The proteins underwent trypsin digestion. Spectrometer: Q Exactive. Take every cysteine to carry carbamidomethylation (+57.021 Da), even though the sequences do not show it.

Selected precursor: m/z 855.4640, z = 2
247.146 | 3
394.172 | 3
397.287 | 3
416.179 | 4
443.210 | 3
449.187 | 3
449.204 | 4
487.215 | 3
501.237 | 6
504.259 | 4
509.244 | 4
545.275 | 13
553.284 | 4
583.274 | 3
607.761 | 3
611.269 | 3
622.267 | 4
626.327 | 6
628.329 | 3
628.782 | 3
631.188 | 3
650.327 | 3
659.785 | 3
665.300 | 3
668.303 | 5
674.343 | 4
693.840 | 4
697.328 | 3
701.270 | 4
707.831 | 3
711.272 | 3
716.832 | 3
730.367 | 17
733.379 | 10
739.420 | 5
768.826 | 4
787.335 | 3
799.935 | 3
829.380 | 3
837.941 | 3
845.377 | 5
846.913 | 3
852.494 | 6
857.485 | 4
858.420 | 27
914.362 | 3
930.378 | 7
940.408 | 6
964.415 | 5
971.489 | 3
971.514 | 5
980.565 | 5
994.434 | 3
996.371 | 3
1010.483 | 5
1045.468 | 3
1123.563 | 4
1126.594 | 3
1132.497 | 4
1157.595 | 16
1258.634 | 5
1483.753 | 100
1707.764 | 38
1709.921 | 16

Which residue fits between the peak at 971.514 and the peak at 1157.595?
The peaks are 186.081 apart, matching tryptophan (W) with residue mass 186.079.

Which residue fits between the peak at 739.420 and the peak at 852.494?
The observed gap, 113.074, agrees with the residue mass of leucine or isoleucine (L/I), 113.084.

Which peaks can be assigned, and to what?
* 730.37 = y7
* 858.42 = y8
* 971.51 = y9
* 1157.60 = y10
* 1258.63 = y11
* 693.84 = y12++
* 1483.75 = y13
* 739.42 = b6
* 852.49 = b7
* 980.57 = b8
* 733.38 = y13-H2O++
* 1709.92 = precursor
* 626.33 = internal PQTWL

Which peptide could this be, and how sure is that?
LLPQTWLQGGAPCLR (confidence 99%)

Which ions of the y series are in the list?
y7, y8, y9, y10, y11, y12 and y13.

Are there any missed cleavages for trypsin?
None present.